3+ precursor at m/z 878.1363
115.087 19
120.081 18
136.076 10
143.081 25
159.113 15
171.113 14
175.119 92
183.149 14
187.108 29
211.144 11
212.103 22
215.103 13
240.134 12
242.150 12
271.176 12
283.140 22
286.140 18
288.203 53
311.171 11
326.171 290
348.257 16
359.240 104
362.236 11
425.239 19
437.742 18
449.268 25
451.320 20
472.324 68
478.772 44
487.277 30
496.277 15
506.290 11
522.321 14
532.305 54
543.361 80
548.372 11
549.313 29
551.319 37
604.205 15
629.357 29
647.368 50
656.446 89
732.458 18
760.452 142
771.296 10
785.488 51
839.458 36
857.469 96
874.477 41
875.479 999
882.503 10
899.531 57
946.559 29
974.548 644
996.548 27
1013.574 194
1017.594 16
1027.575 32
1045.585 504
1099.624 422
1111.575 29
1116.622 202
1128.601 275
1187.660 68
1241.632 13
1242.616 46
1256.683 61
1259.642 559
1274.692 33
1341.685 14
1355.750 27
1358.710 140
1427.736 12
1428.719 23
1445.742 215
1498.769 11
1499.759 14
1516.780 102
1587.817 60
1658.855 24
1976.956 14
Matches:
- (tmtpro)-GSTPLDVAAASVMDNNELALALR: 0.99
Modified residues: a TMTpro tag on the N-terminus | Theoretical neutral mass: 2631.3863 Da | Share of listed intensity explained: 88% | Cleavages seen: 21 of 22 | Source protein: Ryanodine receptor 2 (Ryr2, B0LPN4) | Position in protein: 2228-2250 | Organism: Rattus norvegicus | Precursor neutral mass: 2631.387 Da | Residues whose order the peaks leave open: T3-P4
Interpreted peaks: [(875.479, "b6"), (974.548, "b7"), (1259.642, "y11"), (1045.585, "b8"), (326.171, "int PLD"), (1128.601, "y10"), (1445.742, "y13"), (1116.622, "b9"), (1013.574, "y9"), (760.452, "b5"), (1358.710, "y12"), (359.240, "y3"), (1516.780, "y14"), (857.469, "b6-H2O"), (175.119, "y1"), (656.446, "y6"), (543.361, "y5"), (1187.660, "b10"), (472.324, "y4"), (1256.683, "b11-H2O"), (1587.817, "y15"), (899.531, "y8"), (532.305, "b3-H2O"), (288.203, "y2"), (785.488, "y7"), (647.368, "b4"), (1242.616, "y11-NH3"), (1274.692, "b11"), (1027.575, "b8-H2O"), (187.108, "int SV"), (946.559, "a7"), (629.357, "b4-H2O"), (1111.575, "y10-NH3"), (1355.750, "b12-H2O"), (996.548, "y9-NH3"), (143.081, "int AA"), (449.268, "b2"), (1658.855, "y16"), (1428.719, "y13-NH3"), (425.239, "int PLDV"), (115.087, "int AA-CO"), (732.458, "a5"), (286.140, "int STP"), (1017.594, "a8"), (496.277, "int PLDVA"), (159.113, "int SV-CO"), (1976.956, "b17"), (183.149, "int PL-CO"), (171.113, "int VA"), (522.321, "a3"), (1499.759, "y14-NH3"), (1341.685, "y12-NH3"), (215.103, "int DV"), (1241.632, "y11-H2O"), (242.150, "int VAA"), (1427.736, "y13-H2O"), (271.176, "y2-NH3"), (362.236, "b1"), (211.144, "int PL"), (1498.769, "y14-H2O"), (882.503, "y8-NH3")]

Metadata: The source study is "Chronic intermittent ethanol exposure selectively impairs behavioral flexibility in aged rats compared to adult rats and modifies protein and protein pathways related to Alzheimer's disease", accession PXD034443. organism=Rattus norvegicus. Experimental condition: material: hippocampus; time: aged (70 weeks old at start); tmt mix: ethanol gavage and water gavage rats; fraction: 2. Enzyme used for proteolysis: trypsin. Mass spectrometer used: Q Exactive HF.